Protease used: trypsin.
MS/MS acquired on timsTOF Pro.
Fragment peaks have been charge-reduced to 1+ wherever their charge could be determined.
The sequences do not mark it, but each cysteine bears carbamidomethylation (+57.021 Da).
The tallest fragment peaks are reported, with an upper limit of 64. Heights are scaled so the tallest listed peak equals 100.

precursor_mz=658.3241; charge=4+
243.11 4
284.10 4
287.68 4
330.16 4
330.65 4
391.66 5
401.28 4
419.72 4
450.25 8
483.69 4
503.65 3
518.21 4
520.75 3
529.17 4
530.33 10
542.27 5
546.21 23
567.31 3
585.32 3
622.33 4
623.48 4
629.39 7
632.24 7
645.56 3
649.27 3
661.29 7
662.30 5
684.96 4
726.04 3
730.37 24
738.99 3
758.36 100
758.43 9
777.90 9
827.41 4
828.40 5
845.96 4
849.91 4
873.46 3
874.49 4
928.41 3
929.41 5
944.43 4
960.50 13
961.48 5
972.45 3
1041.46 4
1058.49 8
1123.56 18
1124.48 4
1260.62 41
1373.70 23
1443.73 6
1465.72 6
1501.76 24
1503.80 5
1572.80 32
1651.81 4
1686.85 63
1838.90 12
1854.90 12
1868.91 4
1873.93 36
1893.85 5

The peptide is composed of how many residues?
22 residues in total.

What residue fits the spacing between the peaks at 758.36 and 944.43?
Observed 186.07, residue mass 186.08, matched to tryptophan (W).

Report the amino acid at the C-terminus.
Arginine (R).

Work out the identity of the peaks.
330.16 (b5++); 401.28 (y3); 518.21 (a4); 520.75 (b8-H2O++); 529.17 (b4-NH3); 530.33 (y4); 546.21 (b4); 629.39 (y5); 758.36 (b6); 758.43 (y6); 777.90 (y14-H2O++); 873.46 (y7); 928.41 (b16-NH3++); 944.43 (b7); 960.50 (y8); 1041.46 (b8-NH3); 1058.49 (b8); 1123.56 (y9); 1260.62 (y10); 1373.70 (y11); 1501.76 (y13); 1572.80 (y14); 1686.85 (y15); 1854.90 (y16-H2O)

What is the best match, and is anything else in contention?
1. CDRNLVWNAGALHYSDEVEIIR	confident, 99%

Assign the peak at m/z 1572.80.
mz=1572.80; ion=y14; description=the last 14 residues (AGALHYSDEVEIIR), charge 1+

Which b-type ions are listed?
b4, b5, b6, b7 and b8.

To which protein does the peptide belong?
Collagen alpha-1(VI) chain (Col6a1, Q04857), residues 79 to 100.

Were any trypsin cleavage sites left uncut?
Missed cleavage count: 1; located after R3.